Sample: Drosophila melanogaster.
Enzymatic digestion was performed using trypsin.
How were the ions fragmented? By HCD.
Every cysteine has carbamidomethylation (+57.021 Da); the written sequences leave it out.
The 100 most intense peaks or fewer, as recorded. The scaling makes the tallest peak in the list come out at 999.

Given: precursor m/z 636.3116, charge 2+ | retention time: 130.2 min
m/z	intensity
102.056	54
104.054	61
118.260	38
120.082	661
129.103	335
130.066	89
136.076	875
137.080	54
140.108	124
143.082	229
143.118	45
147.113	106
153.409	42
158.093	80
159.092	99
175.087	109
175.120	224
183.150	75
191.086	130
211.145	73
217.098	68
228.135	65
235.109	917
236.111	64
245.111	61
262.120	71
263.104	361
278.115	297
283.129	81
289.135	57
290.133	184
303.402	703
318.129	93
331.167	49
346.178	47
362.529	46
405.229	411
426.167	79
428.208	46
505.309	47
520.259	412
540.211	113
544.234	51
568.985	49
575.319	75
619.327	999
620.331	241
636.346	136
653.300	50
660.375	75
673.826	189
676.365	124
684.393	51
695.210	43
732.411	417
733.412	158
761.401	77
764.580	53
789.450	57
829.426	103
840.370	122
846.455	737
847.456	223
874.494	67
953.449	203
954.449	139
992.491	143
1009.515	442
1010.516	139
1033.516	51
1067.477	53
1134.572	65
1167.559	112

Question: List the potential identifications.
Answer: DFYNIVDVMR - 99%

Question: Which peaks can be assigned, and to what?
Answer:
104.054: immonium M
120.082: immonium F
136.076: immonium Y
137.080: immonium Y iso1
158.093: y1-NH3
175.120: y1
228.135: internal-NI
235.109: a2
236.111: a2 iso1
263.104: b2
278.115: internal-YN
289.135: y2-NH3
405.229: y3
426.167: b3
520.259: y4
540.211: b4
619.327: y5
620.331: y5 iso1
653.300: b5
732.411: y6
733.412: y6 iso1
829.426: y7-NH3
846.455: y7
847.456: y7 iso1
992.491: y8-NH3
1009.515: y8
1010.516: y8 iso1

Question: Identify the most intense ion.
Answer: The signal at m/z 619.327 corresponds to y5, namely the last 5 residues (VDVMR), charge 1+.

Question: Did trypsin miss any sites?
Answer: No.